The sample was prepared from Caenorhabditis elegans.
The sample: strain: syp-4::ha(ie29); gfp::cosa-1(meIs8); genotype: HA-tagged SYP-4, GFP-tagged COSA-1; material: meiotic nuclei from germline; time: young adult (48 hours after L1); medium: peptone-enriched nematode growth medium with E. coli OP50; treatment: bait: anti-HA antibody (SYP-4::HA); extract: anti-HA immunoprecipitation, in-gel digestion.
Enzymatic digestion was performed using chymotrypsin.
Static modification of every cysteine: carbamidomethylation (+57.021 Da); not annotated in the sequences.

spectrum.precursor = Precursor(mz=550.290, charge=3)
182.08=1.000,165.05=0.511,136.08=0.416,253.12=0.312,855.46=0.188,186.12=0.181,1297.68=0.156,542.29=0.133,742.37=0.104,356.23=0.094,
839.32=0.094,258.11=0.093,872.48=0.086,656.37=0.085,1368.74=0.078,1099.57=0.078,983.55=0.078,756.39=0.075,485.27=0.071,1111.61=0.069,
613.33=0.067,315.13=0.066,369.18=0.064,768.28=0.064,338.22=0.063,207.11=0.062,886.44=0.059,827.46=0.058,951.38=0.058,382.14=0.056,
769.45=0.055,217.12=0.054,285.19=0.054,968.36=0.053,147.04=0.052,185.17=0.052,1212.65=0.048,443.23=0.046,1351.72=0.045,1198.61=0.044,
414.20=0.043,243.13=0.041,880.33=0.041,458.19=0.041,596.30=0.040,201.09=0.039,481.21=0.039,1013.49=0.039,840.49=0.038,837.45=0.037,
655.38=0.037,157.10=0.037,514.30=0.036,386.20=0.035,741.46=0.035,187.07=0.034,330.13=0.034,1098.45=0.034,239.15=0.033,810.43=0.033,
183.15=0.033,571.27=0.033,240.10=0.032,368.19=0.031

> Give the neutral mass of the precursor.
The m/z less the proton mass (1.00728), all multiplied by 3, is 1647.848 Da.

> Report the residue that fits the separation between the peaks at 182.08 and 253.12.
Difference 71.04, in line with alanine (A) (residue mass 71.04).

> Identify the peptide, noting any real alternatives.
VGKAEEQLKQEGVAY
Confidence: 98%

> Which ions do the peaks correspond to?
136.08 (imm. Y), 157.10 (b2), 182.08 (y1), 186.12 (internal-GK), 187.07 (internal-EG), 201.09 (internal-AE), 240.10 (internal-EQ-H2O), 253.12 (y2), 258.11 (internal-EQ), 285.19 (b3), 315.13 (internal-QEG), 330.13 (internal-AEE), 338.22 (b4-H2O), 356.23 (b4), 368.19 (internal-KQE-H2O), 386.20 (internal-KQE), 414.20 (internal-QEGV), 443.23 (internal-KQEG), 458.19 (internal-AEEQ), 485.27 (b5), 596.30 (b6-H2O), 742.37 (b7), 827.46 (a8), 837.45 (b8-H2O), 855.46 (b8), 983.55 (b9), 1111.61 (b10), 1297.68 (b12)

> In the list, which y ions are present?
y1 and y2.

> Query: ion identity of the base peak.
The peak at m/z 182.08 comes from y1, that is, the last residue (Y), charge 1+.